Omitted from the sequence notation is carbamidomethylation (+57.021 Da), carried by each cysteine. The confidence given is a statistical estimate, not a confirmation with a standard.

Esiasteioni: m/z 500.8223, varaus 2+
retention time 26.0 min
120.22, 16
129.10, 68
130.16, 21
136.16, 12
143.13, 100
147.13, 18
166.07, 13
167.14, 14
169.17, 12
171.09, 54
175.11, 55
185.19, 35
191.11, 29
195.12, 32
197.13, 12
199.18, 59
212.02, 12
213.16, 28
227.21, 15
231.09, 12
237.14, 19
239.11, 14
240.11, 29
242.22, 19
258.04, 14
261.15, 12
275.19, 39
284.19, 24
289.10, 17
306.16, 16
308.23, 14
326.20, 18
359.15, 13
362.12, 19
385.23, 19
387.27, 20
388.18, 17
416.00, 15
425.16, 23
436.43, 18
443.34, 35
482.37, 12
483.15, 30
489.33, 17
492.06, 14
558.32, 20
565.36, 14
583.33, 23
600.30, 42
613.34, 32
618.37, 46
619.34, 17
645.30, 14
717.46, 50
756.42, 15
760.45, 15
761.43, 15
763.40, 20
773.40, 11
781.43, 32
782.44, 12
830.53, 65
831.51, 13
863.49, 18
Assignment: AVLVETIKK, 99%
Elemental formula: C46H85N11O13; Theoretical neutral mass: 999.6328 Da; Share of listed intensity explained: 36%; Bond coverage: 7 of 8; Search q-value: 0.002; Protein match: CLIP-associating protein 2 (CLASP2, O75122); Position in protein: 253-261; Precursor neutral mass: 999.630 Da; Peptide ends: one end was not made by the enzyme; Stretches of unproven order: A1-V2
Ions assigned:
- 129.10: y1-H2O
- 143.13: a2
- 147.13: y1
- 171.09: b2
- 275.19: y2
- 284.19: b3
- 416.00: y7^2
- 489.33: y4
- 492.06: precursor-H2O^2
- 613.34: b6
- 618.37: y5
- 619.34: y5 M+1
- 717.46: y6
- 830.53: y7
- 831.51: y7 M+1

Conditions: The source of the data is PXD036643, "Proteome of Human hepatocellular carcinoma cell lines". The sample originates from Homo sapiens. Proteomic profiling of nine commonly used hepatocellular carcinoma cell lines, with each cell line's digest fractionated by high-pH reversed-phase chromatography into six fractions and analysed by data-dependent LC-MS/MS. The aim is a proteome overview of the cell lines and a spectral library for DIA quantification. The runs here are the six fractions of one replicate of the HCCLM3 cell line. Sample details: run type: fraction series; strain: HCCLM3; material: cultured cells; health: hepatocellular carcinoma; medium: DMEM with 10% fetal bovine serum; extract: whole-cell lysate tryptic peptides, high-pH reversed-phase fractionated; fraction: 4. The proteins had been digested by trypsin. For these measurements the instrument was Q Exactive HF and fragmentation was done by HCD. Fragment m/z values are accurate only to about 0.5.